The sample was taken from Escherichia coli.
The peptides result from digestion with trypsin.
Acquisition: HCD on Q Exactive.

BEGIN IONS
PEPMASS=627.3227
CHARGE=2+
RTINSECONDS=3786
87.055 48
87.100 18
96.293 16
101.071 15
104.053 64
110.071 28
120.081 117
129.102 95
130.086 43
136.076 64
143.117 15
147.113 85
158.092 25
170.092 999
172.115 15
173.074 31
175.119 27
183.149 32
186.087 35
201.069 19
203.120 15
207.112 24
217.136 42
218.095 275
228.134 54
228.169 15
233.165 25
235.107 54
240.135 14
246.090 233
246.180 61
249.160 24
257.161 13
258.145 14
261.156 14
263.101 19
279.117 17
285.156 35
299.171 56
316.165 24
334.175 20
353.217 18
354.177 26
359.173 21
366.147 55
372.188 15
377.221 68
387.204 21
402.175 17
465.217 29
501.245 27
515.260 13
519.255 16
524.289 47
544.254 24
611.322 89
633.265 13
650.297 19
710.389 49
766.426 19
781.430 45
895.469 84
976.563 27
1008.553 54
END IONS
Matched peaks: 147.113 (y1 +K); 246.180 (y2 +V); 377.221 (y3 +M); 524.289 (y4 +F); 611.322 (y5 +S); 710.389 (y6 +V); 781.430 (y7 +A); 895.469 (y8 +N); 1008.553 (y9 +I); 246.090 (b2 +(+57.02)-GM); 359.173 (b3 +I); 544.254 (b5 +NA); 129.102 (y1-H2O); 130.086 (y1-NH3); 228.169 (y2-H2O); 87.055 (a1); 218.095 (a2); 240.135 (int AVS-H2O); 258.145 (int AVS); 285.156 (int NAV); 299.171 (int INA); 316.165 (int VSF-H2O); 334.175 (int VSF); 366.147 (int SFM); 372.188 (int NAVS); 465.217 (int VSFM); 104.053 (M immonium); 120.081 (F immonium)
Possible peptides:
1) (+57.02)-GMINAVSFMVK - 0.70
Measured neutral mass: 1252.631 Da